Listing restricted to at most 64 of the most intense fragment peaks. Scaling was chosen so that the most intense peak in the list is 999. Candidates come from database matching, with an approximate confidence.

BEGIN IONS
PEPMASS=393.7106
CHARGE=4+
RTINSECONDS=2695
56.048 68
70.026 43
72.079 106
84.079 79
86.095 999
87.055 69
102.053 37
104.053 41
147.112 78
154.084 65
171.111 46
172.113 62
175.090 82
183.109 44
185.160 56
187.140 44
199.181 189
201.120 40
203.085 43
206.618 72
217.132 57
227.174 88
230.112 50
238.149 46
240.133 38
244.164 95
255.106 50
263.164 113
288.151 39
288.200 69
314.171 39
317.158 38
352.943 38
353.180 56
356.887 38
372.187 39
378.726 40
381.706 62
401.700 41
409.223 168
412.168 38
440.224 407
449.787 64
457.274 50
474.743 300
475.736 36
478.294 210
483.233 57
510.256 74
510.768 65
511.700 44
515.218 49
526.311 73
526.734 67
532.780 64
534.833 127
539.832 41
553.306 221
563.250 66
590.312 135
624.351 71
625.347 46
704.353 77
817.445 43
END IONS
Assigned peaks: 147.112 is y1 +K, 238.149 is y4++ +AEK, 590.312 is y5 +D, 704.353 is y6 +N, 817.445 is y7 +L, 409.223 is y7++, 474.743 is y8++ +M, 510.256 is y9++ +A, 440.224 is b4, 553.306 is b5 +L, 624.351 is b6 +A, 457.274 is y4-H2O, 255.106 is b2-NH3, 175.090 is int(AM-CO), 203.085 is int(AM), 84.079 is imm K-NH3, 86.095 is imm L/I, 87.055 is imm N, 104.053 is imm M
Top hit: DRPALAMLNDAEKK (99%)
PTMs: none
Elemental formula: C66H114N20O22S
Theoretical neutral mass: 1570.8137 Da
Precursor mass error: -0.3 ppm
Explained intensity: 51%
Bond coverage: 8 of 13
Precursor neutral mass: 1570.813 Da

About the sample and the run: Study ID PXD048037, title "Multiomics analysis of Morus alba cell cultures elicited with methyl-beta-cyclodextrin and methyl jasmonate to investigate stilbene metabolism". Sampled organism(s): Morus alba. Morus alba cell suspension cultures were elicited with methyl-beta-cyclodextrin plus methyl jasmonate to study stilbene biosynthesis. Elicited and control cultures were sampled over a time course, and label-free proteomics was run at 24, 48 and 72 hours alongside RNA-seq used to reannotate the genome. Recorded for this sample: material: suspension culture cells; extract: total protein, phenol extraction, tryptic digest. Proteins were subjected to digestion with trypsin. The measurements used 6550 iFunnel Q-TOF LC/MS as the mass spectrometer and CID for fragmentation.